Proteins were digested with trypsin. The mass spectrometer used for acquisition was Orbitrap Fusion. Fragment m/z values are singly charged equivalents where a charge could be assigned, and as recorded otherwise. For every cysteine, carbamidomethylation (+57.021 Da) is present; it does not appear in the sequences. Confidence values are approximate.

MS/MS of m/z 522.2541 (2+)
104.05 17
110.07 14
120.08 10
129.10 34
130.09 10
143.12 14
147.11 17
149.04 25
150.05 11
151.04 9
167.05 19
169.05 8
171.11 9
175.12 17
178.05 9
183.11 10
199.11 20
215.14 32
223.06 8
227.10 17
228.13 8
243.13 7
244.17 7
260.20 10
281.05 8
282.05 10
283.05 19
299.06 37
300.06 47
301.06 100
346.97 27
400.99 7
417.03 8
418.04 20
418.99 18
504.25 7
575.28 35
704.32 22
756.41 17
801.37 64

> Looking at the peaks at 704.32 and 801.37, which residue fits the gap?
Difference 97.05, in line with proline (P) (residue mass 97.05).

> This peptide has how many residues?
Number of residues: 9.

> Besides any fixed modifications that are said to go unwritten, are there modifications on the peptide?
None to report.

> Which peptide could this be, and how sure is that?
- ELPEAEAER - very high, 99%

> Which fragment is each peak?
175.12 y1 | 215.14 a2 | 243.13 b2 | 504.25 y4 | 575.28 y5 | 704.32 y6 | 801.37 y7

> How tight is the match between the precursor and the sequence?
With a calculated m/z of 522.2538, the error comes to +0.5 ppm.

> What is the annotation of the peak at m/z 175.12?
m/z 175.12 is due to y1, that is, the last residue (R), charge 1+.